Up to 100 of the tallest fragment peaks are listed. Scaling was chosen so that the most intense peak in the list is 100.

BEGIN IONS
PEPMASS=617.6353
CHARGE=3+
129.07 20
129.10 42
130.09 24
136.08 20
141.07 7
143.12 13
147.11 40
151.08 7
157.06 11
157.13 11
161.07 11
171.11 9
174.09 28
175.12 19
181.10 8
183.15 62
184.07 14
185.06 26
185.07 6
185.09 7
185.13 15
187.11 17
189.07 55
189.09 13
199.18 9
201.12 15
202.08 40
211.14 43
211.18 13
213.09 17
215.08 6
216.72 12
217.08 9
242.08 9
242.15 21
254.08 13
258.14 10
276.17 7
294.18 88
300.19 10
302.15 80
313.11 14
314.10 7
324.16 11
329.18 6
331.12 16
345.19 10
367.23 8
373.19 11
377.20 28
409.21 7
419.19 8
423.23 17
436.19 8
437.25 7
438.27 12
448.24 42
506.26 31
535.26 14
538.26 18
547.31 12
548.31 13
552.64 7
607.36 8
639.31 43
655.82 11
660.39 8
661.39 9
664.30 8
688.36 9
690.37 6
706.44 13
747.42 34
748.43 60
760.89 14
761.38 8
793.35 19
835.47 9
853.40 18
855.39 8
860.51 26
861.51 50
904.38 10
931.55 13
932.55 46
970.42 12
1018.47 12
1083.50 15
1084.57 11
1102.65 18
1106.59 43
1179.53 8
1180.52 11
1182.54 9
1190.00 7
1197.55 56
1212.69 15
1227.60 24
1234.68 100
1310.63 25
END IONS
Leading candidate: NSEPLINLDVNNPDFK plus a sodium ion in place of a proton (+21.982 Da), site not determined (fairly confident)
Observed mass: 1849.884 Da
Ion assignments:
- y1-18, 129.10
- y1-17, 130.09
- y1, 147.11
- a2, 174.09
- b2-18, 184.07
- b2-17, 185.06
- b2, 202.08
- y2-18, 276.17
- y2, 294.18
- b3-18, 313.11
- b3-17, 314.10
- b3, 331.12
- y3, 409.21
- y4, 506.26
- y11(2+), 655.82
- internal PLINLD[Cation:Na], 688.36
- y13(2+), 760.89
- y8, 970.42
- b9, 1018.47
- y9, 1083.50
- y10-18, 1179.53
- y10-17, 1180.52
- y10, 1197.55
- y11, 1310.63

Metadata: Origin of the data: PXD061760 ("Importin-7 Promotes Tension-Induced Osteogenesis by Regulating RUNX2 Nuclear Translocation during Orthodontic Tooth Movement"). Organism of origin: Rattus norvegicus. The sample: material: bone marrow mesenchymal stem cells (lysate); pull-down: anti-IPO7 antibody; extract: immunoprecipitate. The digestion used trypsin. Measured on Q Exactive. Multiply charged fragments may be listed at their singly charged m/z, since the data were charge-deconvoluted.